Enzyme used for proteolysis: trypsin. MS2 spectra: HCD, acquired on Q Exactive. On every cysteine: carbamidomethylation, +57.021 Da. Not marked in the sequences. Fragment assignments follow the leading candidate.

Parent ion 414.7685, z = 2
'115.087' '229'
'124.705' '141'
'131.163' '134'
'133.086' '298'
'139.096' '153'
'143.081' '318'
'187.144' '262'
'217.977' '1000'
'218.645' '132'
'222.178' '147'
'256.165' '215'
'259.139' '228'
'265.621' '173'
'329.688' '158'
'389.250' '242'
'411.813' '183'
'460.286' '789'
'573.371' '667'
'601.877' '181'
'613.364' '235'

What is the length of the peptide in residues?
Residue count: 8.

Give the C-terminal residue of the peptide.
R (arginine).

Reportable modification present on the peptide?
No, none to report.

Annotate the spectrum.
y(3) +LTR = 389.250, y(4) +A = 460.286, y(5) +L = 573.371, b(2) +AA = 143.081, b(3) +L = 256.165, y(2)-NH3 = 259.139, a(2) = 115.087

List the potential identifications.
AALLALTR (prob. 0.98)

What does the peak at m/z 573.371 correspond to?
m/z 573.371 corresponds to y(5), i.e. the last 5 residues (LALTR), charge 1+.

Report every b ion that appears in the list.
b2 and b3.